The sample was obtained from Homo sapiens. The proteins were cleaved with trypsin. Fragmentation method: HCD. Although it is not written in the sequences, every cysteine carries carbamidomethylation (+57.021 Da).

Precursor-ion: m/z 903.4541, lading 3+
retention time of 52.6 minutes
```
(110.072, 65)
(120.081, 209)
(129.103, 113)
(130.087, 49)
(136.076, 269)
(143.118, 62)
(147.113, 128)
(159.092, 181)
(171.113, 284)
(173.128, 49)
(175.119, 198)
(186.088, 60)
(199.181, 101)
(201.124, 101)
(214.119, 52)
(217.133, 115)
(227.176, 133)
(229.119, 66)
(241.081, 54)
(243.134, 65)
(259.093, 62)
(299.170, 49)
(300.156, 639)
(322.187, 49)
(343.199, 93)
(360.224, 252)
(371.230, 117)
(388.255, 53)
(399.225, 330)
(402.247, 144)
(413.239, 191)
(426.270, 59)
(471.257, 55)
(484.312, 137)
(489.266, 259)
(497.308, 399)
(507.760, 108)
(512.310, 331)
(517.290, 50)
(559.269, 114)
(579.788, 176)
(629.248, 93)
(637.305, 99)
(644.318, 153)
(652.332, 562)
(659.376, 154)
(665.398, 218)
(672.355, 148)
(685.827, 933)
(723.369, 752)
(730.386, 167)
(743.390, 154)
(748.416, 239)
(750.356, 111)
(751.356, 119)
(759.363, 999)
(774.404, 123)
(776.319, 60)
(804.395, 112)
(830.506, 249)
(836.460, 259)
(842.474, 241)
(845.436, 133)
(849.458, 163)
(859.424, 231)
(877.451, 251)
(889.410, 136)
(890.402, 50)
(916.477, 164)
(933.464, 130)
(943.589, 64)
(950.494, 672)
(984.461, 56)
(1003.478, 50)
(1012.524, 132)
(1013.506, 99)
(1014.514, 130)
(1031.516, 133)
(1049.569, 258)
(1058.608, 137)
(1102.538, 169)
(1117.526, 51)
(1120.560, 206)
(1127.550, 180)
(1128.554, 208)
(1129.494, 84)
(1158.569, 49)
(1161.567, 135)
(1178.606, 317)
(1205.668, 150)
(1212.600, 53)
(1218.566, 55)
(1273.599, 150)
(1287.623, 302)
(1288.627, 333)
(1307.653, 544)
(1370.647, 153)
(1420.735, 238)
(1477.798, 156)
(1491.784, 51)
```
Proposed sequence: VAEVLFDAADANAIEEVNLAYENVK with an M+1 precursor (90%)
Chemical formula: C120H187N29O42
Neutral mass: 2707.340 Da (M+1 peak)
Interpreted peaks:
120.081	imm. F
129.103	y1-H2O
130.087	y1-NH3
136.076	imm. Y
143.118	a2
147.113	y1
171.113	b2
186.088	int(AN)
201.124	int(EV-CO)
214.119	int(VN)
229.119	int(EV)
241.081	int(EE-H2O)
243.134	int(IE)
259.093	int(EE)
299.170	int(NAI)
300.156	b3
343.199	y3-NH3
360.224	y3
371.230	a4
399.225	b4
413.239	int(AEVL)
471.257	y4-H2O
484.312	a5
489.266	y4
512.310	b5
652.332	y5
659.376	b6
723.369	y6
774.404	b7
836.460	y7
845.436	b8
916.477	b9
933.464	y8-NH3
950.494	y8
1013.506	b10-H2O
1014.514	b10-H2O M+1
1031.516	b10
1049.569	y9
1102.538	b11
1178.606	y10
1287.623	b13
1288.627	b13 M+1
1307.653	y11
1420.735	y12
1491.784	y13